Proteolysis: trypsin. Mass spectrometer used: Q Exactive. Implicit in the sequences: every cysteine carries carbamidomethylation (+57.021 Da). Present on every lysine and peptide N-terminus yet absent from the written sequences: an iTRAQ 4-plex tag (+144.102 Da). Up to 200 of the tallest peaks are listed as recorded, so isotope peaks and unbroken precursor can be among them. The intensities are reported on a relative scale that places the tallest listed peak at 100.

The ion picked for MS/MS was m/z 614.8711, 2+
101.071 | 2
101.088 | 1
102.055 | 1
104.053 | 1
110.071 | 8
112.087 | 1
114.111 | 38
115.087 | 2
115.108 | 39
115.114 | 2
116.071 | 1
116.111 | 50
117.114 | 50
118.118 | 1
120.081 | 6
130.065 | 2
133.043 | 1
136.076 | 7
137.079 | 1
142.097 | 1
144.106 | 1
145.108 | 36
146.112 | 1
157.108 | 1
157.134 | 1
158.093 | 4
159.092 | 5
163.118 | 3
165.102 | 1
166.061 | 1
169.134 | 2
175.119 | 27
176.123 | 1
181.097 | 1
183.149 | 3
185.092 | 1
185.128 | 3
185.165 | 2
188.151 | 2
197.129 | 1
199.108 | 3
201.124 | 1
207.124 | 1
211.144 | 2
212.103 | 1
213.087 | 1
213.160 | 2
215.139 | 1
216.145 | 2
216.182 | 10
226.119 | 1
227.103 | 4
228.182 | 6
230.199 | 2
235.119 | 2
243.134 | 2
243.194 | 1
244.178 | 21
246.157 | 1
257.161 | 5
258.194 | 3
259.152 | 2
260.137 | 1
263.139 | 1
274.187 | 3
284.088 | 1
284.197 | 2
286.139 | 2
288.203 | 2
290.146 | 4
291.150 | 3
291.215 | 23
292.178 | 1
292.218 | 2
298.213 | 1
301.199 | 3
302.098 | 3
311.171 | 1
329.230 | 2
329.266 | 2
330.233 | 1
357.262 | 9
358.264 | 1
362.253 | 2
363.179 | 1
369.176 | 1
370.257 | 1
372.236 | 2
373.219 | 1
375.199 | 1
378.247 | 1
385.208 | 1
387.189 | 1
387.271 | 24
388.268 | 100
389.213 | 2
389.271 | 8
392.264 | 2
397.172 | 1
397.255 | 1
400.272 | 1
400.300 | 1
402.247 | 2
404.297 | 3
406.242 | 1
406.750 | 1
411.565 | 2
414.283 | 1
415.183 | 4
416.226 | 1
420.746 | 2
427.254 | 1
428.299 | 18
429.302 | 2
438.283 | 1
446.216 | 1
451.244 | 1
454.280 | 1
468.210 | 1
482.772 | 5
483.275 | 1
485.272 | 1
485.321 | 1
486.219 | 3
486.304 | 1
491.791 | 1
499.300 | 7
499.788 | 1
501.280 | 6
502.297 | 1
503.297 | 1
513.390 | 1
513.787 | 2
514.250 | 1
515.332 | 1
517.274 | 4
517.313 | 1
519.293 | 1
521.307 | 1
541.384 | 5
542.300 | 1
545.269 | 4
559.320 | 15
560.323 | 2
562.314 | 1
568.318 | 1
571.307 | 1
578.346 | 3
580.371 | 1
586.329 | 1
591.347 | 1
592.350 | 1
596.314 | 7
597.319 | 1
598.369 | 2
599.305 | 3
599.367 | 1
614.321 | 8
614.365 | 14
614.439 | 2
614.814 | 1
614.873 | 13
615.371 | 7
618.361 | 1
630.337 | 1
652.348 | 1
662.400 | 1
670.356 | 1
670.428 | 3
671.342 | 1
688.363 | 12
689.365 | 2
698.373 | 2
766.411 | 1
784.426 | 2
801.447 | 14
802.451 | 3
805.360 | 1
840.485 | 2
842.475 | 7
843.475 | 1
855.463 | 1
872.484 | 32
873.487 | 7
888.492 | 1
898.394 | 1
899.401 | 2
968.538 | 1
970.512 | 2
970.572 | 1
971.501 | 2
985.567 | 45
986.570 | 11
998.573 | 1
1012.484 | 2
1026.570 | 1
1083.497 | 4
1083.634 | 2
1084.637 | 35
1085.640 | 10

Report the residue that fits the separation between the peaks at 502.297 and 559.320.
The separation is 57.023, consistent with glycine (G) at residue mass 57.021.

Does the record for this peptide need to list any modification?
No modification to report.

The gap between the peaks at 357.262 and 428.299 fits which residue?
The observed gap, 71.037, agrees with the residue mass of alanine (A), 71.037.

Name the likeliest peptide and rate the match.
VIALEGDIVR (99%)

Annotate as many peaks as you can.
175.12: y1, 274.19: y2, 387.27: y3, 502.30: y4, 559.32: y5, 688.36: y6, 801.45: y7, 872.48: y8, 985.57: y9, 244.18: b1, 357.26: b2, 428.30: b3, 541.38: b4, 670.43: b5, 842.48: b7, 157.11: y1-H2O, 158.09: y1-NH3, 257.16: y2-NH3, 485.27: y4-NH3, 670.36: y6-H2O, 671.34: y6-NH3, 784.43: y7-NH3, 855.46: y8-NH3, 968.54: y9-NH3, 216.18: a1, 329.27: a2, 400.30: a3, 513.39: a4, 614.87: p++, 157.13: internal IA-CO, 185.13: internal IA, 185.17: internal IV-CO, 213.16: internal IV, 215.14: internal LE-CO, 243.13: internal LE, 284.09: internal EGD-H2O, 286.14: internal GDI, 298.21: internal IAL, 302.10: internal EGD, 385.21: internal GDIV, 415.18: internal LEGD, 427.25: internal IALE, 102.06: Imm-E, 112.09: Imm-R-NH3, 145.11: tag ion, 114.11: tag reporter, 115.11: tag reporter, 115.11: tag reporter, 116.11: tag reporter, 117.11: tag reporter, 118.12: tag reporter isotope, 146.11: tag ion isotope, 176.12: y1 isotope, 358.26: b2 isotope, 429.30: b3 isotope, 560.32: y5 isotope, 615.37: p++ isotope, 689.37: y6 isotope, 802.45: y7 isotope, 843.48: b7 isotope, 873.49: y8 isotope, 986.57: y9 isotope

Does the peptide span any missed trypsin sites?
Count: 0.

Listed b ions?
b1, b2, b3, b4, b5 and b7.

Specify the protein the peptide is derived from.
Mitochondrial inner membrane protease subunit 2 (Immp2l, Q8BPT6), residues 93 to 102.

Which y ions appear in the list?
y1, y2, y3, y4, y5, y6, y7, y8 and y9.